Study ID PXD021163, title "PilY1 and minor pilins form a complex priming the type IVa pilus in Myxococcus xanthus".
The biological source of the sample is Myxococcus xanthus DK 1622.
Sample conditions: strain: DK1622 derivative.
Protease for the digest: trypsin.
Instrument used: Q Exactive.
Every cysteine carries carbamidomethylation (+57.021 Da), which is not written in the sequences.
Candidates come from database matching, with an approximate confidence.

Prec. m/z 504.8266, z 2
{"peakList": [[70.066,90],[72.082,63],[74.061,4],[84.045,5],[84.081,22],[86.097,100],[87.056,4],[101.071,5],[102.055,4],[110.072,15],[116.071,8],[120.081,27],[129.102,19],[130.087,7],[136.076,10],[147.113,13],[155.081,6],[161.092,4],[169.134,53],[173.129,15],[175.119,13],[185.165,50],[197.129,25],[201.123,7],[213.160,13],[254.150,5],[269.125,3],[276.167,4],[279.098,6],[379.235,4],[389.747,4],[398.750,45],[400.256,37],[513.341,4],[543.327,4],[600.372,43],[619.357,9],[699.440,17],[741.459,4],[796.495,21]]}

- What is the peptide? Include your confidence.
  * LVPVSLPGVK, probability 99%

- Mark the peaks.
  70.066: P immonium, 72.082: V immonium, 84.081: K-17 immonium, 86.097: L/I immonium, 129.102: y1-18, 130.087: y1-17, 147.113: y1, 155.081: int(PG), 169.134: int(VP-28), 173.129: int(SL-28), 185.165: a2, 197.129: int(VP), 201.123: int(SL), 213.160: b2, 254.150: int(PGV), 389.747: y8-18(2+), 398.750: y8(2+), 400.256: y4, 513.341: y5, 600.372: y6, 699.440: y7, 796.495: y8

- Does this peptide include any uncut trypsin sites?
  No missed cleavages.